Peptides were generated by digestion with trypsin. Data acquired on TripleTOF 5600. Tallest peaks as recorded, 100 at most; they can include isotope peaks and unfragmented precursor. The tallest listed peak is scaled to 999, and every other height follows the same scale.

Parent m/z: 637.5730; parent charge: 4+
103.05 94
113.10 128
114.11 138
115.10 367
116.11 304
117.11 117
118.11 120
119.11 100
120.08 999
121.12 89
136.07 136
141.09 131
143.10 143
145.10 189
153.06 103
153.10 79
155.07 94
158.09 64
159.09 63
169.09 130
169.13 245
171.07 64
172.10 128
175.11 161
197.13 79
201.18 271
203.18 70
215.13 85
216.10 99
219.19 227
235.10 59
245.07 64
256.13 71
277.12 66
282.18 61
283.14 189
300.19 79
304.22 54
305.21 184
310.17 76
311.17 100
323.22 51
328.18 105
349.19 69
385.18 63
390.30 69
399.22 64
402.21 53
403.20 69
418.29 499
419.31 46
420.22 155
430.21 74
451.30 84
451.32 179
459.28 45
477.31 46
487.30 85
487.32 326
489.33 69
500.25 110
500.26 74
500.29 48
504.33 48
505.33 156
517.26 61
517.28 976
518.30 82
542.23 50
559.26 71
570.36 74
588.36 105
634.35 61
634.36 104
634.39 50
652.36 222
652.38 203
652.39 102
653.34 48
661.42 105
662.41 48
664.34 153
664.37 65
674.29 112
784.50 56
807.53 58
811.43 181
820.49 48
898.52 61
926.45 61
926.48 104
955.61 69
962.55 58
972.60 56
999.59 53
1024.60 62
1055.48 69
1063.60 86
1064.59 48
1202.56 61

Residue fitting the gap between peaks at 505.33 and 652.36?
A difference of 147.03 is observed; it matches methionine (M) with oxidation, residue mass 147.04.

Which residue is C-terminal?
That is arginine (R).

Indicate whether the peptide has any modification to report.
Yes: an iTRAQ 8-plex tag on the N-terminus and oxidation on M3.

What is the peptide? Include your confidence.
[+304.2054]-ISM[+15.9949]PVNTPGQFEDFFPASSR
Assignment confidence: 99%

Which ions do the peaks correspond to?
113.10 tag reporter; 114.11 tag reporter; 115.10 tag reporter; 116.11 tag reporter; 117.11 tag reporter; 118.11 tag reporter; 119.11 tag reporter; 121.12 tag reporter; 283.14 internal PGQ; 305.21 cleaved tag; 311.17 internal PVN; 390.30 a1+; 402.21 y4-H2O+; 403.20 y4-NH3+; 418.29 b1+; 420.22 y4+; 430.21 internal PGQF; 487.32 b2-H2O+; 500.25 y5-NH3+; 505.33 b2+; 517.28 y5+; 588.36 b3-CH4SO+; 634.35 b3-H2O+; 652.36 b3+; 664.34 y6+; 926.45 y8+; 1055.48 y9+; 1063.60 b7+; 1202.56 y10+

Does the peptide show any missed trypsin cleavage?
None.